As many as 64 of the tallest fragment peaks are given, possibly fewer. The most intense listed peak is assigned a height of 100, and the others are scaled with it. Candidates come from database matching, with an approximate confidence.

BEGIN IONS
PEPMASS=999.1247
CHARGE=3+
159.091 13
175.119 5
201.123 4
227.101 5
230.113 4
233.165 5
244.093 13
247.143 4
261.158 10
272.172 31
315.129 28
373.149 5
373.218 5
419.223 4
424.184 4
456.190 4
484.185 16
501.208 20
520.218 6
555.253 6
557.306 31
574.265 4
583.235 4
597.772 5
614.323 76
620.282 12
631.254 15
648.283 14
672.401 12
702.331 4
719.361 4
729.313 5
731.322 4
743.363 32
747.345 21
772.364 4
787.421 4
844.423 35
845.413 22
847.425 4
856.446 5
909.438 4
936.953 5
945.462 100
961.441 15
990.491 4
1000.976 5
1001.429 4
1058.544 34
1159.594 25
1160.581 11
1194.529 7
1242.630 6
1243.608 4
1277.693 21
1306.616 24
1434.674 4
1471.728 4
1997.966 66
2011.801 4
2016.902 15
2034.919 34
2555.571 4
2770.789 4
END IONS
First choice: QDAWFVVDPESGETQM(+15.99)TLTTEGPSTPR - 99%
Formula: C128H195N33O48S
Intensity explained: 72%
Bond coverage: 18 of 26
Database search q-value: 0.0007
Measured neutral mass: 2994.352 Da
Interpreted peaks: y1+ = 175.119, y2+ = 272.172, y3+ = 373.218, y5+ = 557.306, y6+ = 614.323, y7+ = 743.363, y8+ = 844.423, y9+ = 945.462, y10+ = 1058.544, y11+ = 1159.594, y12+ = 1306.616, y13+ = 1434.674, y19+ = 2034.919, b2+ = 244.093, b3+ = 315.129, b4+ = 501.208, b5+ = 648.283, b6+ = 747.345, b8+ = 961.441, y12-CH4SO+ = 1242.630, y14-CH4SO+ = 1471.728, y19-H2O+ = 2016.902, b4-NH3+ = 484.185, b5-NH3+ = 631.254, a5+ = 620.282, internal PE = 227.101, internal TQ = 230.113, internal FV = 247.143, internal DAW = 373.149, internal DAWF = 520.218, immonium W = 159.091

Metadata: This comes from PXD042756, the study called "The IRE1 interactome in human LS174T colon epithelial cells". Sample from Homo sapiens. The sample: strain: LS174T; material: colon epithelial cell line. The enzyme used for digestion was trypsin. Acquired on Q Exactive. Fragment peaks have been charge-reduced to 1+ wherever their charge could be determined.